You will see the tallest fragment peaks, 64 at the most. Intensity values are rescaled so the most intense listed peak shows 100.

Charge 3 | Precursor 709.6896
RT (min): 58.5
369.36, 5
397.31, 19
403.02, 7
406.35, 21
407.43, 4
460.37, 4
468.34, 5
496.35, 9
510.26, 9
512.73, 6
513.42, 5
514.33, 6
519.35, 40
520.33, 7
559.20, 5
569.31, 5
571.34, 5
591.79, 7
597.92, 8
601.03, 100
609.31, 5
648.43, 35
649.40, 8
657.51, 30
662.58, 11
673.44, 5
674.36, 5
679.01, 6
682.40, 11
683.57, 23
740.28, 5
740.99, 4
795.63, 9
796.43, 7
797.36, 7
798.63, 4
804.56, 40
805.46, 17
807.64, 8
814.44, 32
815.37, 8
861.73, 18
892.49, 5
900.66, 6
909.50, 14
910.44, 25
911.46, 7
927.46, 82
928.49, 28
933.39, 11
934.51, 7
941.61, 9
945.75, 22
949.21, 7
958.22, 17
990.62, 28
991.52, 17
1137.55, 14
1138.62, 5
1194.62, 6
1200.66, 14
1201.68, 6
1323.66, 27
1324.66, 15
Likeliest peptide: VIDDAGNELPLGEVGELC[Carbamidomethyl]VK - firm
Mods: carbamidomethylation on C18 | Elemental formula: C91H151N23O33S | Mass error: -4.5 ppm | Intensity explained: 80% | Bond coverage: 14 of 19 | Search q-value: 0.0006
Fragment matches: 406.35 -> y3+; 407.43 -> y3+ isotope; 512.73 -> b10++; 514.33 -> b5+; 519.35 -> y4+; 520.33 -> y4+ isotope; 569.31 -> b11++; 571.34 -> b6+; 597.92 -> b12++; 601.03 -> y11++; 648.43 -> y5+; 649.40 -> y5+ isotope; 657.51 -> y12++; 662.58 -> b13++; 797.36 -> b8-NH3+; 804.56 -> y7+; 805.46 -> y7+ isotope; 807.64 -> y15++; 814.44 -> b8+; 815.37 -> b8+ isotope; 861.73 -> b17++; 900.66 -> y17++; 909.50 -> b9-H2O+; 910.44 -> b9-NH3+; 911.46 -> b9-NH3+ isotope; 927.46 -> b9+; 928.49 -> b9+ isotope; 933.39 -> y8+; 934.51 -> y8+ isotope; 941.61 -> b18++; 958.22 -> y18++; 990.62 -> y9+; 991.52 -> y9+ isotope; 1137.55 -> b11+; 1138.62 -> b11+ isotope; 1194.62 -> b12+; 1200.66 -> y11+; 1201.68 -> y11+ isotope; 1323.66 -> b13+; 1324.66 -> b13+ isotope

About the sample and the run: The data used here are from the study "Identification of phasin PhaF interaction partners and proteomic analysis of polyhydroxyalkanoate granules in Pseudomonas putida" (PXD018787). Species: Pseudomonas putida KT2440. The sample: strain: KT2440; material: PHA granules; medium: M63 nitrogen-limited minimal medium with 15 mM sodium octanoate; time: 24 hours; extract: sucrose gradient granule isolation. Digested with trypsin. Data were collected with CID fragmentation on LTQ Orbitrap Velos. The fragment scans are low resolution (about ±0.5 m/z).